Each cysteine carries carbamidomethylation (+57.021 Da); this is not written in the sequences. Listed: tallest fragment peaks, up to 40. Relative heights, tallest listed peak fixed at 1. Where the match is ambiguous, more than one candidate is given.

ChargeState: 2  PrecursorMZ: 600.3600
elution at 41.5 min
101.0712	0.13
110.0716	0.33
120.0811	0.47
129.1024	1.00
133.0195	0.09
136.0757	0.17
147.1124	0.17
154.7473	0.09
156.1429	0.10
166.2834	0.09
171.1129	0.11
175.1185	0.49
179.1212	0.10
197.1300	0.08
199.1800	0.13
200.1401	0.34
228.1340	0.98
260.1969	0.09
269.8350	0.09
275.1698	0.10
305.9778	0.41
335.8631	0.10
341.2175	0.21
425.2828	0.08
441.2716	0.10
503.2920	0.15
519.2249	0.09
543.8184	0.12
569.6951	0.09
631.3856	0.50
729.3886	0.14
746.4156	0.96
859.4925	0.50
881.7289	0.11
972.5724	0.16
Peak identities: {"101.0712": "immonium Q", "175.1185": "y1", "200.1401": "a2", "228.1340": "b2", "341.2175": "b3", "503.2920": "y4", "543.8184": "y9++", "631.3856": "y5", "729.3886": "y6-NH3", "746.4156": "y6", "859.4925": "y7", "972.5724": "y8"}
Sequence: INLIDKISQR
Posterior probability: 99%
Modifications: none
Calculated monoisotopic mass: 1198.7034 Da
Precursor error: +1.7 ppm
Intensity explained: 53%
Protein: Sorting nexin-7 (SNX7, Q9UNH6)
Location: 200-209
Protein's organism: Homo sapiens
Order not fixed by the main ion series: I7-Q9

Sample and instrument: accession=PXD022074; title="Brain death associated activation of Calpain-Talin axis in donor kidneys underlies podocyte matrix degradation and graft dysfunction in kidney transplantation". In terms of species, the sample is from Homo sapiens. Experimental condition: run type: fraction series; material: kidney cortex biopsy, pooled; fraction: gel slice 12. The sample was digested using trypsin. Instrument: Q Exactive HF.